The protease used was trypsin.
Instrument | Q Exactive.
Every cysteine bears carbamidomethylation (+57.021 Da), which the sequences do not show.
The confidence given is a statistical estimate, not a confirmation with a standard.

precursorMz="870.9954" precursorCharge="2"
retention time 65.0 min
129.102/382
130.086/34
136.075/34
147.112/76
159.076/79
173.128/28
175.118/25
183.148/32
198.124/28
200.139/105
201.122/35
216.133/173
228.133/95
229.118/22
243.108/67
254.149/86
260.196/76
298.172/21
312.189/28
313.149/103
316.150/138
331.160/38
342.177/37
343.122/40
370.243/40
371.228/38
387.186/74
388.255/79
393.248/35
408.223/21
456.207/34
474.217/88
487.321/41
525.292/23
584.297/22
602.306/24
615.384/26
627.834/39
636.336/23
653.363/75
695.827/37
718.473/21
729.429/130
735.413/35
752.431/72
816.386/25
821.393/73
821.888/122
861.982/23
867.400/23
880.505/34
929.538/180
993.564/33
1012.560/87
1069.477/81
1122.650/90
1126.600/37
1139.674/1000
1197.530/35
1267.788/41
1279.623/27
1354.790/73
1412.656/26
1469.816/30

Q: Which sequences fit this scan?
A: ASLDSKPITVNQVQLK
How sure: very strong, 99%

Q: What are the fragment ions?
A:
* 129.102 = y1-H2O
* 130.086 = y1-NH3
* 147.112 = y1
* 159.076 = b2
* 173.128 = SL-CO internal
* 198.124 = SK-H2O internal
* 200.139 = QV-CO internal
* 201.122 = SL internal
* 216.133 = SK internal
* 228.133 = QV internal
* 229.118 = LD internal
* 243.108 = NQ internal
* 254.149 = b3-H2O
* 260.196 = y2
* 312.189 = PIT internal
* 313.149 = DSK-H2O internal
* 316.150 = SLD internal
* 331.160 = DSK internal
* 342.177 = VNQ internal
* 370.243 = y3-H2O
* 371.228 = y3-NH3
* 387.186 = b4
* 388.255 = y3
* 456.207 = b5-H2O
* 474.217 = b5
* 487.321 = y4
* 584.297 = b6-H2O
* 602.306 = b6
* 615.384 = y5
* 627.834 = b12++
* 653.363 = PITVNQ internal
* 729.429 = y6
* 735.413 = y13++
* 861.982 = precursor-H2O++
* 929.538 = y8
* 1012.560 = b10
* 1122.650 = y10-NH3
* 1126.600 = b11
* 1139.674 = y10
* 1267.788 = y11
* 1354.790 = y12
* 1469.816 = y13

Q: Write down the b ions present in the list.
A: b2, b4, b5, b6, b10, b11 and b12.

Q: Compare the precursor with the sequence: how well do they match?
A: Computed m/z 870.9964, giving -1.1 ppm error.

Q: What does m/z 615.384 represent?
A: m/z 615.384 is y5: the last 5 residues (QVQLK), charge 1+.

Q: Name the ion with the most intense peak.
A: The identity of the m/z 1139.674 peak is y10: the last 10 residues (PITVNQVQLK), charge 1+.